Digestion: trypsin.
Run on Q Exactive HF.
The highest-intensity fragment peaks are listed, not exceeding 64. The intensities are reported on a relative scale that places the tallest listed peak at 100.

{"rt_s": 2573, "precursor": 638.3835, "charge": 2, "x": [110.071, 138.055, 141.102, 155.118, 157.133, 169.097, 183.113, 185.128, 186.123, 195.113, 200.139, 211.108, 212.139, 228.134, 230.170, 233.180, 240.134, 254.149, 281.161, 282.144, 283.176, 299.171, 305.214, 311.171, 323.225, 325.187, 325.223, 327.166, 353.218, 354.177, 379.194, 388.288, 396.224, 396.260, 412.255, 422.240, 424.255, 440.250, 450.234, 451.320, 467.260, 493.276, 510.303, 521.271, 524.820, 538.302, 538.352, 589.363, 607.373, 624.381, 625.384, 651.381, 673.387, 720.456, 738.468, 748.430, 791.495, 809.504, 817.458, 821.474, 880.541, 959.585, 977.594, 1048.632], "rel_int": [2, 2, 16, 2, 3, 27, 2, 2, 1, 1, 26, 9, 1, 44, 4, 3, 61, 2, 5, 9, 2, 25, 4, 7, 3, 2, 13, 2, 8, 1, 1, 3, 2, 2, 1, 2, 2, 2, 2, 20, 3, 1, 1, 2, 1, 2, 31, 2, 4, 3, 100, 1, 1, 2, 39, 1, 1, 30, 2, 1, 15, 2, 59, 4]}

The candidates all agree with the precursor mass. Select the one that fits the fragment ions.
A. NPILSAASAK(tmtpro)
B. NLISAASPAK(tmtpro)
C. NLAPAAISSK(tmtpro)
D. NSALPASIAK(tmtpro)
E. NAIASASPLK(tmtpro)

NLAPAAISSK(tmtpro), choice C. The b and y ion matches total 2 for A, 4 for B, 15 for C, 1 for D and 3 for E.

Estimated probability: 0.99
Identified fragments:
m/z 625.384: y3
m/z 240.134: internal-APA
m/z 977.594: y7
m/z 228.134: b2
m/z 738.468: y4
m/z 538.352: y2
m/z 809.504: y5
m/z 169.097: internal-AP
m/z 200.139: a2
m/z 299.171: b3
m/z 451.320: y1
m/z 141.102: internal-AP-CO
m/z 880.541: y6
m/z 211.108: b2-NH3
m/z 282.144: b3-NH3
m/z 353.218: internal-LAPA
m/z 311.171: internal-APAA
m/z 281.161: b3-H2O
m/z 305.214: cleaved tag
m/z 607.373: y3-H2O
m/z 1048.632: y8
m/z 157.133: internal-LA-CO
m/z 467.260: b5
m/z 538.302: b6
m/z 440.250: internal-PAAIS
m/z 959.585: y7-H2O
m/z 450.234: b5-NH3
m/z 396.224: b4
m/z 521.271: b6-NH3
m/z 720.456: y4-H2O
m/z 185.128: internal-LA
m/z 379.194: b4-NH3
m/z 510.303: a6
m/z 791.495: y5-H2O
m/z 524.820: y8++
m/z 651.381: b7